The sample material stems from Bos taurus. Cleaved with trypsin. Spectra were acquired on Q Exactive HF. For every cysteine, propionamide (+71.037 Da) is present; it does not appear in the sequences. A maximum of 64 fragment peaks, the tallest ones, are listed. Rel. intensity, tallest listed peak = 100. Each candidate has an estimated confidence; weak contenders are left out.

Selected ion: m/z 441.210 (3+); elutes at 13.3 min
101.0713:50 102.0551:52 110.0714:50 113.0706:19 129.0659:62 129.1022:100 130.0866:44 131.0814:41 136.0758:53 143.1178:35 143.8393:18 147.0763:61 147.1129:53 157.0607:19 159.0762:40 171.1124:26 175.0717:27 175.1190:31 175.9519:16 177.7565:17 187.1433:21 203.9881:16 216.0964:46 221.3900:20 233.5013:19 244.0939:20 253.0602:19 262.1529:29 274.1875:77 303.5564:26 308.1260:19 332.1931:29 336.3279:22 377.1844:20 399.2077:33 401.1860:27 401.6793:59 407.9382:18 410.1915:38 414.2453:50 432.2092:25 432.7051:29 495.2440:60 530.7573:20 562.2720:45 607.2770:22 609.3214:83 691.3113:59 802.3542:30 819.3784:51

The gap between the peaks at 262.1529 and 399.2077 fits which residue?
The peaks are 137.0548 apart, matching histidine (H) with residue mass 137.0589.

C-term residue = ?
That is arginine (R).

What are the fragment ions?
{"175.1190": "y(1)", "262.1529": "y(2)", "399.2077": "y(3)", "562.2720": "y(4)", "691.3113": "y(5)", "819.3784": "y(6)", "410.1915": "y(6)++", "495.2440": "y(8)++", "530.7573": "y(9)++", "175.0717": "b(2)", "802.3542": "y(6)-NH3", "401.1860": "y(6)-H2O++", "401.6793": "y(6)-NH3++", "157.0607": "b(2)-H2O", "244.0939": "b(3)-H2O", "147.0763": "a(2)", "216.0964": "int. SAG", "101.0713": "imm. Q", "102.0551": "imm. E", "110.0714": "imm. H", "136.0758": "imm. Y"}

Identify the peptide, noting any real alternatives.
SSSAGLQEYHSR - very strong, 99%

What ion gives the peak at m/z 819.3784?
m/z 819.3784 is labelled y(6), which refers to the last 6 residues (QEYHSR), charge 1+.

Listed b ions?
b2.